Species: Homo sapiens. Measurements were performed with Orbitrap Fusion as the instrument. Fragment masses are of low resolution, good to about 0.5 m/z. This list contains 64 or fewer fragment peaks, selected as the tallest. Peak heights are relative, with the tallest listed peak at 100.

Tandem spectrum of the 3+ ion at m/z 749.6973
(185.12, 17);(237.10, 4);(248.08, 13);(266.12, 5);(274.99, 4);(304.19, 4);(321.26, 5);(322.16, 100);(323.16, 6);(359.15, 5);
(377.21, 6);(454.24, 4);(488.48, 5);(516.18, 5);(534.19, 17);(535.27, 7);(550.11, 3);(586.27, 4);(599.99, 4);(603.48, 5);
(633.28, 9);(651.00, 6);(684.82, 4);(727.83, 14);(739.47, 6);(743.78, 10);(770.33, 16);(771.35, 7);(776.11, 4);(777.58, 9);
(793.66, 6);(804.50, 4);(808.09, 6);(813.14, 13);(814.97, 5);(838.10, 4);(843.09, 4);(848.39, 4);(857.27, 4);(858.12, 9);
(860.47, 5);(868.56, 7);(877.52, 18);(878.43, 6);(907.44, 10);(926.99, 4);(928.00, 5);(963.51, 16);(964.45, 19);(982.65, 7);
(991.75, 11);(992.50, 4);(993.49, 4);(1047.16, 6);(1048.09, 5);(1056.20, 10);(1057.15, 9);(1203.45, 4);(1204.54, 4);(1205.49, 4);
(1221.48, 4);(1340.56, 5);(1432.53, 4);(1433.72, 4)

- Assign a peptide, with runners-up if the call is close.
  K[+8.0142]EEVEAVSGEHHHHVPDHR[+10.0083] (0.99)

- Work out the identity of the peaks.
  185.12: y(1), 322.16: y(2), 534.19: y(4), 633.28: y(5), 770.33: y(6), 907.44: y(7), 454.24: y(7) 2+, 727.83: y(12) 2+, 777.58: y(13) 2+, 813.14: y(14) 2+, 877.52: y(15) 2+, 926.99: y(16) 2+, 991.75: y(17) 2+, 1056.20: y(18) 2+, 266.12: b(2), 1203.45: b(11), 1340.56: b(12), 739.47: b(13) 2+, 808.09: b(14) 2+, 963.51: b(17) 2+, 304.19: y(2)-H2O, 516.18: y(4)-H2O, 377.21: b(3)-H2O, 848.39: b(15)-H2O 2+, 248.08: b(2)-H2O or b(4) 2+, 743.78: precursor-H2O 3+, 535.27: y(4) M+1, 771.35: y(6) M+1

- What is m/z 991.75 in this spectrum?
  What appears at m/z 991.75 is y(17) 2+, namely the last 17 residues (EVEAVSGEHHHHVPDHR), charge 2+.

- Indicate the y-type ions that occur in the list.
  y1, y2, y4, y5, y6, y7, y12, y13, y14, y15, y16, y17 and y18.

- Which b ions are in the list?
  b2, b11, b12, b13, b14 and b17.